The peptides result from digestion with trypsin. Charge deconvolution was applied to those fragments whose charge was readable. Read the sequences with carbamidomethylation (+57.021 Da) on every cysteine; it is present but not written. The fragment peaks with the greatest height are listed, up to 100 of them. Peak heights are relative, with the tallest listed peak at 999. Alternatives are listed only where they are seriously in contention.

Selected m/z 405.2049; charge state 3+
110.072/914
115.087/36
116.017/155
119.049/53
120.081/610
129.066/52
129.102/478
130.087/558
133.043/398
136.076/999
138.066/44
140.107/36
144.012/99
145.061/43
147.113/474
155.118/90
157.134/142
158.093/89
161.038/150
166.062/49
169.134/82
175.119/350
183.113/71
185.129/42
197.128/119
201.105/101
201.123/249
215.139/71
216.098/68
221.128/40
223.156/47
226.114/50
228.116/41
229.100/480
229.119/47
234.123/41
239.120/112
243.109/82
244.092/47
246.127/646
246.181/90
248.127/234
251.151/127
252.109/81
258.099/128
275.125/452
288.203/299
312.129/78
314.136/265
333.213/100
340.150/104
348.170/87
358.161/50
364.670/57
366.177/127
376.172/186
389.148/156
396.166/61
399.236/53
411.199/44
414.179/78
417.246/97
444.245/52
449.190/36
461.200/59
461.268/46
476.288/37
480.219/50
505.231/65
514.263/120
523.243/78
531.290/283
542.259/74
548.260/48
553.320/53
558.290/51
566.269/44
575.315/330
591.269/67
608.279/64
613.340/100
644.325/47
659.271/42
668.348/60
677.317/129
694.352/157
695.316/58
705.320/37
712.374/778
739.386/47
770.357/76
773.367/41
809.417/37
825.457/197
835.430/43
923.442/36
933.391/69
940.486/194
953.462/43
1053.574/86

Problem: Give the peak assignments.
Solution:
mz,ion
147.113,y1
246.181,y2
333.213,y3
461.268,y4
575.315,y5
712.374,y6
825.457,y7
940.486,y8
1053.574,y9
389.148,b3
129.102,y1-H2O
130.087,y1-NH3
444.245,y4-NH3
558.290,y5-NH3
133.043,a1
246.127,a2
366.177,int. DLH
480.219,int. DLHN
110.072,immonium H

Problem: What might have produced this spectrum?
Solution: CLDLHNQSVK
Estimated probability: 99%

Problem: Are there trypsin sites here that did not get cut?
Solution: No missed cleavages.

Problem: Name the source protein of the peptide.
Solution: Probable 26S proteasome non-ATPase regulatory subunit 3 (LOC118273449, A0A2H1X096, Spodoptera frugiperda), residues 443 to 452; number of other genes with the same peptide: 1.

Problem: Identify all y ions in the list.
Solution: y1, y2, y3, y4, y5, y6, y7, y8 and y9.